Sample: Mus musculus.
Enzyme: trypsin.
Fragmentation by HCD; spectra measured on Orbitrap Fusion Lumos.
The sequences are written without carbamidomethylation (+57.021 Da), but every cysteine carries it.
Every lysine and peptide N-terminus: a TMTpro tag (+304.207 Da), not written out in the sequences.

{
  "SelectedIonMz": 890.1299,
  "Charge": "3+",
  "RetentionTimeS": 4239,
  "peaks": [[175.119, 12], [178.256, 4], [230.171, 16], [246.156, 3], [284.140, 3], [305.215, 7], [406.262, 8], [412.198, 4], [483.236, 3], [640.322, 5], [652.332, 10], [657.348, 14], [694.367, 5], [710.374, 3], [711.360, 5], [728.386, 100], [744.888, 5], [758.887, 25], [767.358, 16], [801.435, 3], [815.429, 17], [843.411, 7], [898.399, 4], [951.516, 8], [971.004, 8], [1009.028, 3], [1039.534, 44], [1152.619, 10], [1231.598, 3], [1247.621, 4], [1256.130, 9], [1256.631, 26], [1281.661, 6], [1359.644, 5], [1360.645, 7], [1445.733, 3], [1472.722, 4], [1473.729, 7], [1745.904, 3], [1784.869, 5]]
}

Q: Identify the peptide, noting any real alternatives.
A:
1. TMDDMGKEIPVDAPWQAR: 99%

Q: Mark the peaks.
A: [(175.119, "y1"), (246.156, "y2"), (284.140, "int PW"), (305.215, "tag ion"), (406.262, "b1"), (412.198, "int PWQ"), (483.236, "int APWQ"), (640.322, "y5-NH3"), (652.332, "b3"), (657.348, "y5"), (694.367, "b7++"), (711.360, "y6-NH3"), (728.386, "y6"), (758.887, "b8++"), (767.358, "b4"), (815.429, "b9++"), (843.411, "y7"), (898.399, "b5"), (951.516, "y14++"), (971.004, "b12++"), (1009.028, "y15++"), (1039.534, "y9"), (1152.619, "y10"), (1281.661, "y11")]